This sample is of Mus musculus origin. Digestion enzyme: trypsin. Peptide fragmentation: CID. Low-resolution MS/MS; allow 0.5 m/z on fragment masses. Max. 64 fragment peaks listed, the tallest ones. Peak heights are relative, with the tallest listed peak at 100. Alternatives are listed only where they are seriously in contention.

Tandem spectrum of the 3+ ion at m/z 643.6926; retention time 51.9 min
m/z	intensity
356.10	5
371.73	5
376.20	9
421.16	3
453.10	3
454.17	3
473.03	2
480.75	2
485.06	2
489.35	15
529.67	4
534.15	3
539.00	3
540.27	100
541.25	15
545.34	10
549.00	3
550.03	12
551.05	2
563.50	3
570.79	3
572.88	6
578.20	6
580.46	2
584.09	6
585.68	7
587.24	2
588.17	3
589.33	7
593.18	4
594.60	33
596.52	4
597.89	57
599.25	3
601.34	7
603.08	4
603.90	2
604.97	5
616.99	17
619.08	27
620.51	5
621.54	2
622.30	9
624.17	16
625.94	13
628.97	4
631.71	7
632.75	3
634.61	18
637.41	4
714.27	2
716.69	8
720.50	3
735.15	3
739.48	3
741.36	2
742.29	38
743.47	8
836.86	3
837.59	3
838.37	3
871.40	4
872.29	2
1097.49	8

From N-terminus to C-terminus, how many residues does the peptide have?
The peptide has 13 residues.

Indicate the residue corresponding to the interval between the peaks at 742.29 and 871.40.
The gap comes to 129.11. The residue that fits is glutamate (E), residue mass 129.04.

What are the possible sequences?
(tmt)-ART(ph)PPPEEPGVLK(tmt) (confident, 99%)

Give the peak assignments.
[(376.20, "y1"), (480.75, "b7-H3PO4++"), (489.35, "y2"), (540.27, "b3-H3PO4"), (541.25, "b3-H3PO4 M+1"), (545.34, "b8-H3PO4++"), (594.60, "b8++"), (597.89, "y9++"), (622.30, "b10-H3PO4++"), (735.15, "b4"), (742.29, "y5"), (743.47, "y5 M+1"), (871.40, "y6"), (872.29, "y6 M+1"), (1097.49, "y8")]